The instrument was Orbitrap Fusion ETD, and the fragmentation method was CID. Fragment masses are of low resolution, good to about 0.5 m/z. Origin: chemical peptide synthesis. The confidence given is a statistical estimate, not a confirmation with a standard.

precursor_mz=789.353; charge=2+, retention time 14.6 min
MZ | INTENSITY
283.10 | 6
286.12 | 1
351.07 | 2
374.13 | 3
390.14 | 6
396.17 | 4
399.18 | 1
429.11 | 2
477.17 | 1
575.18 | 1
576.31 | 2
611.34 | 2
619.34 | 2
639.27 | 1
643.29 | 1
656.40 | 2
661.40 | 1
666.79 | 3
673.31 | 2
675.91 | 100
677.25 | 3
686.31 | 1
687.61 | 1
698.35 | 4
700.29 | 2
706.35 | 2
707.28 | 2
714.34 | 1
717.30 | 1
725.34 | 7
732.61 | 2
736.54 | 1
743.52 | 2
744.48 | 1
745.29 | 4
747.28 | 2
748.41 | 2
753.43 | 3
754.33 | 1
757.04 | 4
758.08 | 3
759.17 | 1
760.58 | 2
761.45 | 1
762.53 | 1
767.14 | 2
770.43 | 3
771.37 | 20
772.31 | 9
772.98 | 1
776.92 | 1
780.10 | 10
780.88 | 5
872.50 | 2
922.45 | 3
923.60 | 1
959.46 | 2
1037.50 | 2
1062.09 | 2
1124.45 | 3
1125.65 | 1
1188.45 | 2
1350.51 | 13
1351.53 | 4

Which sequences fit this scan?
NLPESDSESTQNEK - 0.99

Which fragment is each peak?
390.14 → y3+
666.79 → y12-H2O++
675.91 → y12++
706.35 → y6+
725.34 → b7-H2O+
780.10 → precursor-H2O++
922.45 → y8+
923.60 → y8+ isotope
1124.45 → y10+
1125.65 → y10+ isotope
1350.51 → y12+
1351.53 → y12+ isotope

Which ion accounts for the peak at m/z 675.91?
m/z 675.91, ion y12++, the last 12 residues (PESDSESTQNEK), charge 2+.

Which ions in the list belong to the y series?
y3, y6, y8, y10 and y12.